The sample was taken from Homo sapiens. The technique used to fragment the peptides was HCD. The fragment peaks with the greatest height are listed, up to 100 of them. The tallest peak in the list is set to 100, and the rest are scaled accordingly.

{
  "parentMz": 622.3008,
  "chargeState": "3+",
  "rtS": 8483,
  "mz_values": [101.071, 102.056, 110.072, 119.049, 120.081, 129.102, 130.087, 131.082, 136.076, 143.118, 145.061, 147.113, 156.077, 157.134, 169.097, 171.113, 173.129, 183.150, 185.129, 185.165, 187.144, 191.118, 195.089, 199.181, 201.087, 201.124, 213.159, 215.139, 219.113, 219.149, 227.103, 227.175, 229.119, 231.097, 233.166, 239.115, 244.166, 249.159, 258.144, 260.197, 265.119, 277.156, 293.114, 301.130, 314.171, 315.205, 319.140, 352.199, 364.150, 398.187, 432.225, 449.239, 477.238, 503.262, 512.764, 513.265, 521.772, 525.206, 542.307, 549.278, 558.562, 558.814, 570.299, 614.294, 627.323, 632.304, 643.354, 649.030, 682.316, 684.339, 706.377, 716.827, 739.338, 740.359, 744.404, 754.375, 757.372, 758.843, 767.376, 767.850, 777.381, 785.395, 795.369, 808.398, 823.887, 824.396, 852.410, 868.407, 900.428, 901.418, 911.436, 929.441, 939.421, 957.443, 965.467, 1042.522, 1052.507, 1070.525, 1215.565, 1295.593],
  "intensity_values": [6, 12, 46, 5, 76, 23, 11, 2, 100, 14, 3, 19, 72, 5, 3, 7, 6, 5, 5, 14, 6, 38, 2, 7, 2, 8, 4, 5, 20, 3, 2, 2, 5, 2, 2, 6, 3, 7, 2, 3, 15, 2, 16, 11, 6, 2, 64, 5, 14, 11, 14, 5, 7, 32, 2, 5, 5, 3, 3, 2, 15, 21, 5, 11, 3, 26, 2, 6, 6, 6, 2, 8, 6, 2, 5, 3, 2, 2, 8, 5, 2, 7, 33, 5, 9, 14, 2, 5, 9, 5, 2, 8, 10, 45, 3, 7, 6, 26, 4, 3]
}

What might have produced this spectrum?
- AFITHGGTN(deam)GIYEAIYH (prob. 99%)

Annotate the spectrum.
136.076 [imm(Y)] | 120.081 [imm(F)] | 156.077 [y1] | 319.140 [y2] | 110.072 [imm(H)] | 957.443 [b10] | 191.118 [a2] | 795.369 [y6] | 503.262 [y4] | 632.304 [y5] | 1070.525 [b11] | 219.113 [b2] | 293.114 [internal YE] | 265.119 [internal YE-CO] | 364.150 [internal YEA] | 432.225 [y3] | 143.118 [internal GI-CO] | 824.396 [y15 2+ isotope] | 102.056 [imm(E)] | 301.130 [y2-H2O] | 614.294 [y5-H2O] | 398.187 [y6 2+] | 823.887 [y15 2+] | 900.428 [b9] | 767.376 [b8-H2O] | 716.827 [y13 2+] | 477.238 [internal IYEA] | 785.395 [b8] | 249.159 [internal IY-CO] | 171.113 [internal GI] | 314.171 [internal EAI] | 187.144 [internal IT-CO] | 1052.507 [b11-H2O] | 684.339 [b7] | 239.115 [internal TH] | 185.129 [internal AI] | 570.299 [b5] | 215.139 [internal IT] | 352.199 [internal ITH] | 157.134 [internal AI-CO] | 1295.593 [y12] | 627.323 [b6] | 965.467 [y8] | 542.307 [a5] | 201.087 [internal EA] | 195.089 [internal HG] | 277.156 [internal IY] | 758.843 [y14-NH3 2+]

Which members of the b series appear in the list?
b2, b5, b6, b7, b8, b9, b10 and b11.

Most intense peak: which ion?
The ion imm(Y) accounts for m/z 136.076: the immonium ion of tyrosine.